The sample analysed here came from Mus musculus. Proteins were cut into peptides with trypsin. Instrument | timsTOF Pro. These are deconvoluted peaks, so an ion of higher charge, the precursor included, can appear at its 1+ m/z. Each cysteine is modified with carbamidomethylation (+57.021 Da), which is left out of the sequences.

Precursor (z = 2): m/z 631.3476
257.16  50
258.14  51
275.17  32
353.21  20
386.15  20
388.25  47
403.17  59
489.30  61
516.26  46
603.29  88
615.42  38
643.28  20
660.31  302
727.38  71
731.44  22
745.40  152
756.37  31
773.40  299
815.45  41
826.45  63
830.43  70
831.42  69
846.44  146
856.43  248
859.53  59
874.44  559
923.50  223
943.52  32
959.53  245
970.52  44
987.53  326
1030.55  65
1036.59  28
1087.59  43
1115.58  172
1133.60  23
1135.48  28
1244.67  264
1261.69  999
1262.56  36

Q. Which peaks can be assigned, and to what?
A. y2 +QK = 275.17 | y3 +L = 388.25 | y4 +T = 489.30 | y8 = 859.53 | b3 +RMD = 403.17 | b4 +L = 516.26 | b5 +S = 603.29 | b6 +G = 660.31 | b7 +I = 773.40 | b8 +T = 874.44 | b9 +L = 987.53 | b10 +Q = 1115.58 | y2-18 = 257.16 | y2-17 = 258.14 | b3-17 = 386.15 | b6-17 = 643.28 | b7-17 = 756.37 | b8-18 = 856.43 | a7 = 745.40 | a8 = 846.44 | a9 = 959.53 | a10 = 1087.59 | precursor = 1261.69

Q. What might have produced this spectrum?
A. RMDLSGITLQK (near certain)

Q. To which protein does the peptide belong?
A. Serine (or cysteine) peptidase inhibitor, clade A (alpha-1 antiproteinase, antitrypsin), member 16 (Serpina16, D3Z660), residues 331 to 341.

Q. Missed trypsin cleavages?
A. 1, on the C-terminal side of R1.

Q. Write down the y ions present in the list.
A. y2, y3, y4 and y8.